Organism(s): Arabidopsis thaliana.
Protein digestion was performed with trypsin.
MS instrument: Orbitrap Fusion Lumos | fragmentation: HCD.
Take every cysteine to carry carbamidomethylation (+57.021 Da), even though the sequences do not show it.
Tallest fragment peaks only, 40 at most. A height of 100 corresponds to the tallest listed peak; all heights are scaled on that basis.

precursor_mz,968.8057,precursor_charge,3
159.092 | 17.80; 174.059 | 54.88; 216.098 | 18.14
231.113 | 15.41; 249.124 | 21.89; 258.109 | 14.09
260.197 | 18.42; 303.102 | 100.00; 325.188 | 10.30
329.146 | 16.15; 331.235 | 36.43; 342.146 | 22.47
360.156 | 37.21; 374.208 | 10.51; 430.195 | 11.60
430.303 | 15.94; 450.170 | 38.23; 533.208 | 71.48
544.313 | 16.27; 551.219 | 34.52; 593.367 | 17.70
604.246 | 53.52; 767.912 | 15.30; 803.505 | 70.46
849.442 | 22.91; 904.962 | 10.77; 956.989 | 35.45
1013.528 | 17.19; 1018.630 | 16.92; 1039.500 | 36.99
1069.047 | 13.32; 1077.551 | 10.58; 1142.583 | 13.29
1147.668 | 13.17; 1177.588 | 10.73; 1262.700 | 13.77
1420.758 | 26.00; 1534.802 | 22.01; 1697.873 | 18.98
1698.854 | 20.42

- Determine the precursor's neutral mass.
  First m/z − 1.00728, then × 3: 2903.395 Da.

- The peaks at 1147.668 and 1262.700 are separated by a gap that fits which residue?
  The spacing comes out at 115.032. That corresponds to aspartate (D), residue mass 115.027.

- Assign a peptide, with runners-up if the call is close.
  [Acetyl]-MEFTAEQLSQYNGTDESKPIYVAIK [near certain, 99%]

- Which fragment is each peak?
  b1: 174.06
int SQ: 216.10
int FT-H2O: 231.11
int FT: 249.12
int EQ: 258.11
y2: 260.20
b2: 303.10
int AEQ: 329.15
y3: 331.24
int PIY: 374.21
int TAEQ: 430.20
y4: 430.30
b3: 450.17
b4-H2O: 533.21
int PIYVA: 544.31
b4: 551.22
y5: 593.37
b5-H2O: 604.25
y14²⁺: 767.91
y7: 803.51
y15²⁺: 849.44
y16-NH3²⁺: 904.96
y17²⁺: 956.99
y18²⁺: 1013.53
y9: 1018.63
y19-NH3²⁺: 1069.05
y19²⁺: 1077.55
y10: 1147.67
y11: 1262.70
y13: 1420.76
y14: 1534.80
y15: 1697.87

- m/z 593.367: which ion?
  m/z 593.367, ion y5, the last 5 residues (YVAIK), charge 1+.

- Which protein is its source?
  Probable steroid-binding protein 3 (MP3, Q9SK39), residues 1 to 25.

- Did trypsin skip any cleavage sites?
  Zero missed sites.

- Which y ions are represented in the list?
  y2, y3, y4, y5, y7, y9, y10, y11, y13, y14, y15, y17, y18 and y19.